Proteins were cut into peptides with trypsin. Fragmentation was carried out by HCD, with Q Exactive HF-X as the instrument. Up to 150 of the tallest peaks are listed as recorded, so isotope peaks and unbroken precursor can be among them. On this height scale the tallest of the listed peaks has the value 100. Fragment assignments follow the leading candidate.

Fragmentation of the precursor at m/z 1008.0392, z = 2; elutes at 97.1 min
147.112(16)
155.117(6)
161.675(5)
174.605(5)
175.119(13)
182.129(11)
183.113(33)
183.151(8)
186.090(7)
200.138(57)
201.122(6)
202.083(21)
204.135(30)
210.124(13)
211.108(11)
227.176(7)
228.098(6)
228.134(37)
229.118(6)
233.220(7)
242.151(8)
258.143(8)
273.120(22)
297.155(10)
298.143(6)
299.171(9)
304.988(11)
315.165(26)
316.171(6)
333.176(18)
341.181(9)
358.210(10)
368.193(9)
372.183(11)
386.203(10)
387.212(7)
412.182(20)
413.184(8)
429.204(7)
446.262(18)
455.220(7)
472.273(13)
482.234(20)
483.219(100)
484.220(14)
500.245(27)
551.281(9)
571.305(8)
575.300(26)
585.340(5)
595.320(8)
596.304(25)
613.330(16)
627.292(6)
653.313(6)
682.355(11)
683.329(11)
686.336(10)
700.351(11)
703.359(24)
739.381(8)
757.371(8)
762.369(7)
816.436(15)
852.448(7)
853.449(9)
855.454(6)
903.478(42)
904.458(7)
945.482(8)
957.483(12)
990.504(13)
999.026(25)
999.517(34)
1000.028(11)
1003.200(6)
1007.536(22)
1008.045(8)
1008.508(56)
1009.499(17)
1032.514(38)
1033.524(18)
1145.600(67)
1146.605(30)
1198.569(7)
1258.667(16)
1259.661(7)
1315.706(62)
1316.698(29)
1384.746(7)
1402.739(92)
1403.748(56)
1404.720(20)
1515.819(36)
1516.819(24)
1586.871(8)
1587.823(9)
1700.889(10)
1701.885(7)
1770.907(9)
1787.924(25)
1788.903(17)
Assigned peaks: 147.112 y1; 183.113 int(LS-18); 200.138 a2; 201.122 int(LS); 202.083 int(SN); 204.135 y2; 210.124 b2-18; 211.108 b2-17; 227.176 int(IL); 228.134 b2; 242.151 int(LQ); 258.143 int(LSG); 273.120 int(SNA); 297.155 b3-18; 298.143 b3-17; 299.171 int(NAL); 315.165 b3; 316.171 b3 M+1; 333.176 y3; 372.183 int(VSNA); 386.203 int(SNAL); 412.182 b4-17; 413.184 b4-17 M+1; 429.204 b4; 446.262 y4; 482.234 b5-18; 483.219 b5-17; 484.220 b5-17 M+1; 500.245 b5; 575.300 y5; 595.320 b6-18; 596.304 b6-17; 613.330 b6; 682.355 b7-18; 683.329 b7-17; 686.336 y6-17; 700.351 b7; 703.359 y6; 739.381 b8-18; 757.371 b8; 816.436 y7; 852.448 b9-18; 853.449 b9-17; 903.478 y8; 999.026 precursor-18^2+; 999.517 precursor-17^2+; 1032.514 y9; 1033.524 y9 M+1; 1145.600 y10; 1146.605 y10 M+1; 1258.667 y11; 1259.661 y11 M+1; 1315.706 y12; 1384.746 y13-18; 1402.739 y13; 1403.748 y13 M+1; 1515.819 y14; 1516.819 y14 M+1; 1586.871 y15; 1700.889 y16; 1701.885 y16 M+1; 1770.907 y17-17; 1787.924 y17
Likeliest peptide: QVSNALSGILESLQELEGK (confidence 0.99)
Modified residues: none | Formula: C86H147N23O32 | Calculated monoisotopic mass: 2014.0582 Da | Precursor neutral mass: 2014.064 Da | Residues whose order the peaks leave open: Q1-V2